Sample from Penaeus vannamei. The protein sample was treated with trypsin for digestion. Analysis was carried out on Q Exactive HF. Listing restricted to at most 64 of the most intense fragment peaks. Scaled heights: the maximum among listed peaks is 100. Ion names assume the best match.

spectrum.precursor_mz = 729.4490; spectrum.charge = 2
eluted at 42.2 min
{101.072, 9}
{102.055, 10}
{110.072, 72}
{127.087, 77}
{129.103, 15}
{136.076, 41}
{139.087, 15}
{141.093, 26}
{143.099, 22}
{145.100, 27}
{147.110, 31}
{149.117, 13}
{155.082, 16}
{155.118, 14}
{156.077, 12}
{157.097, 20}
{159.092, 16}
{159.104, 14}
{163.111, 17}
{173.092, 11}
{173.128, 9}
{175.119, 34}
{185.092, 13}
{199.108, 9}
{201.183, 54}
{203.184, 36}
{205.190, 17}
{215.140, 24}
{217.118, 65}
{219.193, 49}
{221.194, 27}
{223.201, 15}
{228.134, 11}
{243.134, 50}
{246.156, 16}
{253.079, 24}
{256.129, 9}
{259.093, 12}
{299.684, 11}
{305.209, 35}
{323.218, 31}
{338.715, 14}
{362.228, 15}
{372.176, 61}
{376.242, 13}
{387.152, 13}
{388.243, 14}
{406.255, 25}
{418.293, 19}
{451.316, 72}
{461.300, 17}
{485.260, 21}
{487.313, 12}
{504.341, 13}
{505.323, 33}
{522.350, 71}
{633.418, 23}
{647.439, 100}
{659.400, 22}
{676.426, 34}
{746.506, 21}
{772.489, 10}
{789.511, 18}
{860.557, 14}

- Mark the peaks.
  647.44 y3 | 451.32 y1 | 372.18 b3 | 243.13 b2 | 215.14 a2 | 746.51 y4 | 485.26 b4 | 860.56 y5 | 102.06 imm. E

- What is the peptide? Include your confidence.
  IEELINVPVK(itraq8) [confident]

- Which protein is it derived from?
  Adenylosuccinate synthetase (C7M84_015751, A0A423SPS9), residues 345 to 354.